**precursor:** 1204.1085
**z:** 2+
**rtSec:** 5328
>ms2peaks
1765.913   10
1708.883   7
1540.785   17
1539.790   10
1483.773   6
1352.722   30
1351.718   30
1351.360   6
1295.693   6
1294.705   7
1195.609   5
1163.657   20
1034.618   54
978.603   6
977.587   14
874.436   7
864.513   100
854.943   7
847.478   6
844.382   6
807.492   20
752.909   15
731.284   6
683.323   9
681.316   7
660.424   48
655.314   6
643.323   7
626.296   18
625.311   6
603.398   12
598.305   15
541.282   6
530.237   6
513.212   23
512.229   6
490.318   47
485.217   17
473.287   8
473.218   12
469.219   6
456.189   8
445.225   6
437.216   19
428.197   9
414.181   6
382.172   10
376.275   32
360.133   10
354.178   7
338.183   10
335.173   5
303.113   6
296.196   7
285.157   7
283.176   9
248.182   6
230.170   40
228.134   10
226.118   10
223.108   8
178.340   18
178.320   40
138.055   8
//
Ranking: {"GIGMGNIGPAGMGMEGIGFGINK(+229.16)": "98%"}
Modifications: a TMT 6/10/11-plex tag on K23
Chemical formula: C101[13C]4H172N27[15N]O30S3
Bonds covered: 14 of 22
Protein: Heterogeneous nuclear ribonucleoprotein M (HNRNPM, P52272)
Position in protein: 323-345
Protein's organism: Homo sapiens
Stretches of unproven order: G1-G3, M4-N6, G8-A10, G11-M12, G16-I17
Peaks accounted for:
ion	m/z
y1 +K(+229.16)	376.28
y2 +N	490.32
y3 +I	603.40
y4 +G	660.42
y5 +F	807.49
y6 +G	864.51
y8 +GI	1034.62
y9 +E	1163.66
y10 +M	1294.71
y11 +G	1351.72
y13 +GM	1539.79
b3 +GIG	228.13
b6 +MGN	530.24
b7 +I	643.32
y2-NH3	473.29
y6-NH3	847.48
y16-NH3++	874.44
b6-H2O	512.23
b6-NH3	513.21
b7-H2O	625.31
b7-NH3	626.30
b8-NH3	683.32
internal GPA	226.12
internal GNI	285.16
internal MGN	303.11
internal GMGN	360.13
internal PAGMG	414.18
tag ion	230.17
y11 M+1	1352.72
y13 M+1	1540.79

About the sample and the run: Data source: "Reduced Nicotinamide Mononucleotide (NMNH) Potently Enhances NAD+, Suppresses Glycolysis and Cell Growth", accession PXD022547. Taxon: Homo sapiens. Sample conditions: material: cultured cells. The protease used was trypsin. Acquisition details: instrument Orbitrap Fusion Lumos, fragmentation HCD.